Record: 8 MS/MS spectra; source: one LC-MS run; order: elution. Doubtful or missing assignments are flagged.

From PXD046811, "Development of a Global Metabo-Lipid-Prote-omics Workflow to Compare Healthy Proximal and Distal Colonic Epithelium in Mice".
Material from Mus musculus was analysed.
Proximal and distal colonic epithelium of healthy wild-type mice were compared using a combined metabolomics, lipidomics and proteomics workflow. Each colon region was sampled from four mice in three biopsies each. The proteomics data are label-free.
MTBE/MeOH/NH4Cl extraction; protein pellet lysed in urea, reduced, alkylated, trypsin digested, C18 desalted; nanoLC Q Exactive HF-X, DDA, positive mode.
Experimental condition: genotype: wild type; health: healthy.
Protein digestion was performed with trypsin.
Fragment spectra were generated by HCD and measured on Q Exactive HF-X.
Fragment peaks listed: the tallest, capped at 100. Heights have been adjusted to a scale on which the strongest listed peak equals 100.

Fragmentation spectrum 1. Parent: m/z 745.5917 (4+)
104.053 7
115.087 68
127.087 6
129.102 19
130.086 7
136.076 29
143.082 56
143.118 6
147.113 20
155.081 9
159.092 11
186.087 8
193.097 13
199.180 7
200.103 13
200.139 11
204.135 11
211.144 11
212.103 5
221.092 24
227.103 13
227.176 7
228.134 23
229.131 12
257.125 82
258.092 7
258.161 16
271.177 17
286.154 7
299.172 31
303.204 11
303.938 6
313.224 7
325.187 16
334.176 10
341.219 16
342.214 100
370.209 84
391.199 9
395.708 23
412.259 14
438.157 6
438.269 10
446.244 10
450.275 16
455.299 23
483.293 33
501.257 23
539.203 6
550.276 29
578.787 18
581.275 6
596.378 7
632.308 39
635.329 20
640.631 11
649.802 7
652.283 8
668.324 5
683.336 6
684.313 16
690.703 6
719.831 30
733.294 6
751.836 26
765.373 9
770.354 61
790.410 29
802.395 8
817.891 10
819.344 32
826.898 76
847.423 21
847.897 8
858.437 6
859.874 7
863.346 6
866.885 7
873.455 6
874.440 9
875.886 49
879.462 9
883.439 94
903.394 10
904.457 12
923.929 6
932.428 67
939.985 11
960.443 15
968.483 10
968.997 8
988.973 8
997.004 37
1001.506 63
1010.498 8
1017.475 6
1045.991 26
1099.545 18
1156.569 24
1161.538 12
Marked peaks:
- 147.113: y(1)+ +K
- 204.135: y(2)+ +G
- 668.324: y(6)+
- 960.443: y(18)++
- 640.631: y(18)+++
- 286.154: b(2)+ +WV
- 802.395: b(6)+
- 129.102: y(1)-H2O+
- 130.086: y(1)-NH3+
- 258.161: a(2)+
- 159.092: imm(W)
Candidate peptides:
1. WVC(cam)KDLPC(cam)PETC(cam)ALEGGSHITTFDGK picked at isotope +1 | 30%

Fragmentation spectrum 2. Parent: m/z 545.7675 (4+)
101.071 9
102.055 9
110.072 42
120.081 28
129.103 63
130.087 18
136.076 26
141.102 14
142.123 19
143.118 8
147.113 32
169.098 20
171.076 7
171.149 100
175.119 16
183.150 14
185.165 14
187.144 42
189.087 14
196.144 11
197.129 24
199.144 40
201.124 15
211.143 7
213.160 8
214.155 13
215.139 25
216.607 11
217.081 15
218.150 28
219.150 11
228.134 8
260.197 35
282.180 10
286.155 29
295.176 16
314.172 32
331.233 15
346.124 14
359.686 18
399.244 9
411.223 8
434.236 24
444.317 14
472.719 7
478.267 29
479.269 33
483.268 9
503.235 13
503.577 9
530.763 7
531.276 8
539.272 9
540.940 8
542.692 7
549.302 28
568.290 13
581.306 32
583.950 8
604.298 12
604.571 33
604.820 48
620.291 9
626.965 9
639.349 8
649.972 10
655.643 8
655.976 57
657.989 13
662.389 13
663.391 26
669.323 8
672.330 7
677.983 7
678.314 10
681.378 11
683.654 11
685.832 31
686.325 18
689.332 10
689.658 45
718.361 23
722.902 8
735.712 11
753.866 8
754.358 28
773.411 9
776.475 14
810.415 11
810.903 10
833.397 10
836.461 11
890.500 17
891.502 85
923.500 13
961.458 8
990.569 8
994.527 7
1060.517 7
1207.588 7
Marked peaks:
- 175.119: y(1)+ +R
- 434.236: y(4)+ +TSA
- 581.306: y(5)+ +F
- 718.361: y(6)+ +H
- 359.686: y(6)++
- 833.397: y(7)+ +N(deam)
- 961.458: y(8)+ +Q
- 1060.517: y(9)+ +V
- 530.763: y(9)++
- 1207.588: y(10)+ +F
- 604.298: y(10)++
- 685.832: y(11)++ +Y
- 754.358: y(12)++ +H
- 810.903: y(13)++ +L
- 540.940: y(13)+++
- 583.950: y(14)+++ +E
- 626.965: y(15)+++ +E
- 655.976: y(16)+++ +S
- 689.658: y(17)+++ +T
- 215.139: b(2)+ +IT
- 472.719: y(8)-NH3++
- 197.129: b(2)-H2O+
- 187.144: a(2)+
- 346.124: int. SEE
- 101.071: imm(Q)
- 102.055: imm(E)
- 110.072: imm(H)
- 120.081: imm(F)
- 136.076: imm(Y)
Candidate peptides:
1. ITSEELHYFVQN(deam)HFTSAR | 98%

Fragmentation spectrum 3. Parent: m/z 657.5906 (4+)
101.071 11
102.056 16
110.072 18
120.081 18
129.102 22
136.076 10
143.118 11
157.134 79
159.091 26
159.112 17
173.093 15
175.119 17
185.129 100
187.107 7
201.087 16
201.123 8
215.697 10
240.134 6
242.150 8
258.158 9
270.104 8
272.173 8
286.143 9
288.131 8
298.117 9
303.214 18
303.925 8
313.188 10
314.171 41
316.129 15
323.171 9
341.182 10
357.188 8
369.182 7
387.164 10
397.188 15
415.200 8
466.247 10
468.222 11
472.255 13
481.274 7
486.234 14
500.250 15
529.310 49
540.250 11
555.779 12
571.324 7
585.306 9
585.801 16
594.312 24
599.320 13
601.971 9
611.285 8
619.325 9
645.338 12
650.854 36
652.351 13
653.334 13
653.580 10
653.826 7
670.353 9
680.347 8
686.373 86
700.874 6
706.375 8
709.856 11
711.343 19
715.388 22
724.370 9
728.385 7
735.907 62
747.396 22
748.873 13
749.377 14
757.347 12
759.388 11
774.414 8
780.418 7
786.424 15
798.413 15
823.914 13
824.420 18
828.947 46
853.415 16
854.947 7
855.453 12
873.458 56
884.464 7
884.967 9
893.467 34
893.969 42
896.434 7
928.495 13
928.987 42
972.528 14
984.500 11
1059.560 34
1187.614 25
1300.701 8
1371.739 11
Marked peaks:
- 175.119: y(1)+ +R
- 706.375: y(6)+
- 466.247: y(8)++ +PQ
- 680.347: y(12)++
- 748.873: y(13)++ +H
- 798.413: y(14)++ +V
- 854.947: y(15)++ +L
- 928.495: y(16)++ +F
- 619.325: y(16)+++
- 652.351: y(17)+++ +V
- 728.385: y(19)+++ +DI
- 747.396: y(20)+++ +G
- 780.418: y(21)+++ +V
- 201.087: b(2)+ +EA
- 369.182: b(4)-H2O+
- 102.056: a(1)+
- 173.093: a(2)+
- 101.071: imm(Q)
- 110.072: imm(H)
- 120.081: imm(F)
- 749.377: y(13)++ isotope
- 855.453: y(15)++ isotope
Candidate peptides:
1. EASVGDIVFLVHNSINPQHAHSVR picked at isotope +1 | 90%

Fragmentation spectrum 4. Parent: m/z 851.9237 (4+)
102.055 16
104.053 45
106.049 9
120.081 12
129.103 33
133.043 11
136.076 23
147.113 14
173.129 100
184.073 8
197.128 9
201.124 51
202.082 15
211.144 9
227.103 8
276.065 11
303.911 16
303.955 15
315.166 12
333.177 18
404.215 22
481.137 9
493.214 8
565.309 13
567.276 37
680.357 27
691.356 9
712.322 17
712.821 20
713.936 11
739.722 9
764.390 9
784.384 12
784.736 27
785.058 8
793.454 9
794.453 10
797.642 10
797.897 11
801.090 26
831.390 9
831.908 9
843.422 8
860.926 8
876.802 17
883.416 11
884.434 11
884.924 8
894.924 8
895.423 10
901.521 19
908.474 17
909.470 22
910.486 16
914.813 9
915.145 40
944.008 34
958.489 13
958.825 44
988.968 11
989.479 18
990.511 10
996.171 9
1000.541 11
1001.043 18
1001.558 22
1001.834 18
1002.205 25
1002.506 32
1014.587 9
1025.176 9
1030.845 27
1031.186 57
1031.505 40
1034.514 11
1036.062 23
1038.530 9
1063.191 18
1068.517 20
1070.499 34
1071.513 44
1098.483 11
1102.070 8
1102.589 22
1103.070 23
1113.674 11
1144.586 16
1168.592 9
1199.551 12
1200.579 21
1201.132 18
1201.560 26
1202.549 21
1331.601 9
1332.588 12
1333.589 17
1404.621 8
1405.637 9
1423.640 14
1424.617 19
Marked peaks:
- 565.309: y(4)+
- 1098.483: y(9)+
- 1423.640: y(12)+ +PEV
- 712.322: y(12)++
- 739.722: y(19)+++
- 1144.586: y(20)++ +A
- 1201.132: y(21)++ +L
- 801.090: y(21)+++
- 876.802: y(23)+++ +NI
- 915.145: y(24)+++ +D
- 958.825: y(25)+++ +M
- 1001.834: y(26)+++ +E
- 1030.845: y(27)+++ +S
- 201.124: b(2)+ +SL
- 315.166: b(3)+ +N
- 843.422: b(15)++
- 1405.637: y(12)-H2O+
- 173.129: a(2)+
- 102.055: imm(E)
- 104.053: imm(M)
- 136.076: imm(Y)
- 712.821: y(12)++ isotope
- 1031.186: y(27)+++ isotope
Candidate peptides:
1. SLNSEMDNILAN(deam)LRLPAKPEVSSDEDVQYR | 75%

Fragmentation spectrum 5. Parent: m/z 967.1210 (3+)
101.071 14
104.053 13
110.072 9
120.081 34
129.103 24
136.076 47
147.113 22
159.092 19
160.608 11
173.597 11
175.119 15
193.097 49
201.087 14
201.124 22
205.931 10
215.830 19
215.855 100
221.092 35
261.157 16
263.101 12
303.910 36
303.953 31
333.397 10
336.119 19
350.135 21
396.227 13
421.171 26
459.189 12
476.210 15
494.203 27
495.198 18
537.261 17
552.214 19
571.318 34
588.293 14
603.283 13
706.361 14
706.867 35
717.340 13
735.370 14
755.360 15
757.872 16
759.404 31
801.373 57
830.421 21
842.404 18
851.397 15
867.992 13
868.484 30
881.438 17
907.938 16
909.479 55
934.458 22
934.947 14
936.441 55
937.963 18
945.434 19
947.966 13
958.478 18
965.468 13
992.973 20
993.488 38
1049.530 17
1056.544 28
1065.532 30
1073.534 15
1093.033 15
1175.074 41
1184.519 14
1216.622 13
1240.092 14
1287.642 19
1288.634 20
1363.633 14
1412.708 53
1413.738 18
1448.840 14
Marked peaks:
- 147.113: y(1)+ +K
- 261.157: y(2)+ +N
- 537.261: y(4)+ +FE
- 909.479: y(7)+ +PFK
- 1056.544: y(8)+ +F
- 1287.642: y(10)+ +C(cam)A
- 757.872: y(13)++ +GAV
- 907.938: y(16)++ +NAN(deam)
- 936.441: y(17)++ +G
- 992.973: y(18)++ +L
- 1049.530: y(19)++ +L
- 1093.033: y(20)++ +S
- 1240.092: y(22)++ +MY
- 221.092: b(2)+ +GY
- 350.135: b(3)+ +E
- 421.171: b(4)+ +A
- 552.214: b(5)+ +M
- 129.103: y(1)-H2O+
- 842.404: y(15)-NH3++
- 193.097: a(2)+
- 104.053: imm(M)
- 120.081: imm(F)
- 136.076: imm(Y)
Candidate peptides:
1. GYEAMYSLLGNAN(deam)GAVC(cam)AFPFKFENK | 80%
2. GYEAMYSLLGN(deam)ANGAVC(cam)AFPFKFENK | 15%
The site of the modification is ambiguous.

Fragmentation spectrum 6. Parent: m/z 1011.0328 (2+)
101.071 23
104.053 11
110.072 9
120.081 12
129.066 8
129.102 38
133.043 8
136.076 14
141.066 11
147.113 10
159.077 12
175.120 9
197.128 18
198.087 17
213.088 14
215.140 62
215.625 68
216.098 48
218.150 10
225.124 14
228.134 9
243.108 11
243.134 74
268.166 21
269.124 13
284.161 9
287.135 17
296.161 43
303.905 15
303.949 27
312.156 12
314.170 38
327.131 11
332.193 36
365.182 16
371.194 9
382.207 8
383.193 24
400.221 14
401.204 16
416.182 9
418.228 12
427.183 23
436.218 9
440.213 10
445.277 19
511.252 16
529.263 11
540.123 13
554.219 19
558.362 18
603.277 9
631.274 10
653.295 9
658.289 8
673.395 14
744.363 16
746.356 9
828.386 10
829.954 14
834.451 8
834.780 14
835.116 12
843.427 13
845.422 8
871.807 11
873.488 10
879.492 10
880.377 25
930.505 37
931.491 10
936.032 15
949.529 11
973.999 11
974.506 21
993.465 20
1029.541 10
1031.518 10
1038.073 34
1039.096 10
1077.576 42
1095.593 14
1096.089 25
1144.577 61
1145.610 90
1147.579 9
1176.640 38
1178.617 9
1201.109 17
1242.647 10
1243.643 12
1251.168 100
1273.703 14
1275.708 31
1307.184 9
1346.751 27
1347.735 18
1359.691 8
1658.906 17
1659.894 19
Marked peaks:
- 147.113: y(1)+ +K
- 218.150: y(2)+ +A
- 436.218: y(3)+ +W(diox)
- 873.488: y(7)+
- 930.505: y(8)+ +G
- 1077.576: y(9)+ +F
- 1176.640: y(10)+ +V
- 1275.708: y(11)+ +V
- 1346.751: y(12)+ +A
- 746.356: b(7)+
- 845.422: b(8)+ +V
- 1359.691: b(13)+
- 129.102: y(1)-H2O+
- 658.289: b(6)-NH3+
- 828.386: b(8)-NH3+
- 104.053: imm(M)
- 120.081: imm(F)
Candidate peptides:
1. MTNTNLAVVFGPNLLW(diox)AK | 40%

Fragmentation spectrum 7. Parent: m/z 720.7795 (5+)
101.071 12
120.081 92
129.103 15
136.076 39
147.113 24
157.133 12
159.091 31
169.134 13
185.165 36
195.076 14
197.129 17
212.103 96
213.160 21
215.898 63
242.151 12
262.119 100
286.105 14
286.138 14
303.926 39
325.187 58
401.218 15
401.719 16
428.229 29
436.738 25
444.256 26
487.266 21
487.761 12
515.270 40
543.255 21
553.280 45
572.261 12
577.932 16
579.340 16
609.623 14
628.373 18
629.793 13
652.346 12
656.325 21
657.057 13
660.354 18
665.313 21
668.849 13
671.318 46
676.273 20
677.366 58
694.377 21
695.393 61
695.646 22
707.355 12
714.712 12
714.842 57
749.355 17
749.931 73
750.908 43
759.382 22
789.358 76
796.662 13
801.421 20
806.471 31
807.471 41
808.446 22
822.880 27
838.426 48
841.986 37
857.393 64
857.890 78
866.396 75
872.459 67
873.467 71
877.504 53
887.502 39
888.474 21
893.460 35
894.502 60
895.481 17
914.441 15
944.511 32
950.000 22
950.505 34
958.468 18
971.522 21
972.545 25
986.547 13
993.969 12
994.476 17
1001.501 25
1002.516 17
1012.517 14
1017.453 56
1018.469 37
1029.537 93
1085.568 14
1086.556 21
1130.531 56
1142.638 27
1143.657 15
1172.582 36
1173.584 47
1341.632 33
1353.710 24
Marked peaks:
- 147.113: y(1)+ +K
- 972.545: y(9)+
- 1142.638: y(11)+ +AV
- 628.373: y(12)++ +I
- 749.931: y(14)++ +GW
- 806.471: y(15)++ +L
- 841.986: y(16)++ +A
- 877.504: y(17)++ +A
- 629.793: b(11)++
- 665.313: b(12)++ +A
- 714.842: b(13)++ +V
- 822.880: b(15)++ +SE
- 866.396: b(16)++ +S
- 577.932: b(16)+++
- 958.468: b(18)++ +IA
- 993.969: b(19)++ +A
- 1012.517: b(29)+++
- 129.103: y(1)-H2O+
- 789.358: b(7)-H2O+
- 749.355: b(14)-H2O++
- 857.393: b(16)-H2O++
- 857.890: b(16)-NH3++
- 914.441: b(17)-NH3++
- 242.151: int. ALG
- 428.229: int. ALGW
- 120.081: imm(F)
- 136.076: imm(Y)
- 159.091: imm(W)
- 994.476: b(19)++ isotope
Candidate peptides:
1. NRGSNMFNHLSAVSESIAALGWIAVSPKPGPYVK picked at isotope +2 | 90%

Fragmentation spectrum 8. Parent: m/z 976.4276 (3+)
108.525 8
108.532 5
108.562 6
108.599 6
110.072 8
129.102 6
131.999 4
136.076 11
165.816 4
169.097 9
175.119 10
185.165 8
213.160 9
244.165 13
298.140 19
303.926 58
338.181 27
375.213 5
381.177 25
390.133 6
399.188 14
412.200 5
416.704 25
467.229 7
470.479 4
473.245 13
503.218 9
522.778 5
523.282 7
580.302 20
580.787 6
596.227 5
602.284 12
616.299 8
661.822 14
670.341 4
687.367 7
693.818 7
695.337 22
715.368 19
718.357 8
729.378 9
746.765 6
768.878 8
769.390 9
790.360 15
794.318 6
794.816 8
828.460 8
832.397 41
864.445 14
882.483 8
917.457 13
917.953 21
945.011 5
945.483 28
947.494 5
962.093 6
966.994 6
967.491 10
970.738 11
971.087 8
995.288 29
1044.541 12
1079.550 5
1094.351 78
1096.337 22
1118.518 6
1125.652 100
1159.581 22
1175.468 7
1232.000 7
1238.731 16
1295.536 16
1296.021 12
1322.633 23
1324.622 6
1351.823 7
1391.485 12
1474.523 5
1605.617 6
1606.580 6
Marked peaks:
- 175.119: y(1)+ +R
- 338.181: y(2)+ +Y
- 467.229: y(3)+ +E
- 580.302: y(4)+ +I
- 695.337: y(5)+ +D
- 832.397: y(6)+ +H
- 416.704: y(6)++
- 945.483: y(7)+ +L
- 473.245: y(7)++
- 1044.541: y(8)+ +V
- 522.778: y(8)++
- 1159.581: y(9)+ +D
- 1322.633: y(10)+ +Y
- 661.822: y(10)++
- 718.357: y(11)++ +L
- 768.878: y(12)++ +T
- 917.457: y(15)++ +PAE
- 966.994: y(16)++ +V
- 995.288: b(7)+
- 1094.351: b(8)+ +V
- 1391.485: b(11)+ +PAE
- 746.765: b(12)++ +T
- 1605.617: b(13)+ +L
- 1295.536: b(21)++
- 1474.523: b(12)-H2O+
- 794.318: b(13)-H2O++
- 970.738: p-NH3+++
- 169.097: int. PA
- 185.165: int. VL-CO
- 213.160: int. VL
- 298.140: int. PAE
- 399.188: int. PAET
- 110.072: imm(H)
- 136.076: imm(Y)
- 523.282: y(8)++ isotope
- 794.816: b(13)-H2O++ isotope
- 917.953: y(15)++ isotope
- 967.491: y(16)++ isotope
Candidate peptides:
1. C(pyrocam)RMEC(cam)C(cam)DVPAETLYDVLHDIEYR | 70%